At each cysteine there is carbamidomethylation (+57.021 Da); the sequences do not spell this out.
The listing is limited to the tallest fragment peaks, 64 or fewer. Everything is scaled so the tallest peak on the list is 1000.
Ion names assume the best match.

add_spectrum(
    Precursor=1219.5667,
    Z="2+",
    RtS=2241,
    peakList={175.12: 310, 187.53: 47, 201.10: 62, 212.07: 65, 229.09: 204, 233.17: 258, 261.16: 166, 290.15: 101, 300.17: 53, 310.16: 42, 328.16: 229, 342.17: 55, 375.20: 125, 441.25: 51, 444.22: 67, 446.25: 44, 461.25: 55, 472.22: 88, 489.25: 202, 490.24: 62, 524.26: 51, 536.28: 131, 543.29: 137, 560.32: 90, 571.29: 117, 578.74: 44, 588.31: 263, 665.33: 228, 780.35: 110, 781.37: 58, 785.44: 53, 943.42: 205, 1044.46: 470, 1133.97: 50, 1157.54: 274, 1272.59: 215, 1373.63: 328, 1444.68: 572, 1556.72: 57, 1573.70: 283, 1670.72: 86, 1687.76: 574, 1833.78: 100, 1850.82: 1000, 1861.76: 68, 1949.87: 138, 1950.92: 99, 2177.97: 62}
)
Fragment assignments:
- y1, 175.12
- int. NN-CO, 201.10
- int. NN, 229.09
- a2, 233.17
- b2, 261.16
- y2, 290.15
- int. NNV, 328.16
- b3, 375.20
- int. INNV, 441.25
- a4, 461.25
- b4-NH3, 472.22
- b4, 489.25
- y4, 536.28
- a5, 560.32
- b5-NH3, 571.29
- b5, 588.31
- y5, 665.33
- y6, 780.35
- y7, 943.42
- y8, 1044.46
- y9, 1157.54
- y10, 1272.59
- y11, 1373.63
- y12, 1444.68
- y13, 1573.70
- y14-NH3, 1670.72
- y14, 1687.76
- y15-NH3, 1833.78
- y15, 1850.82
- y16, 1949.87
- y18, 2177.97
Plausible peptides:
1. FINNVYNEATDITYDEFVDR | near certain, 99%
Modified residues: none
Elemental formula: C109H156N26O38
Precursor mass error: +4.7 ppm
Backbone bonds with an ion: 17 of 19
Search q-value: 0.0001
Order not fixed by the main ion series: F1-I2, F17-V18

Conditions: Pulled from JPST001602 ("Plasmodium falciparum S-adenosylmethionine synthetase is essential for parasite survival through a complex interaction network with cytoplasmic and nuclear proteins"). The proteins were cleaved with trypsin. Fragmentation method: HCD.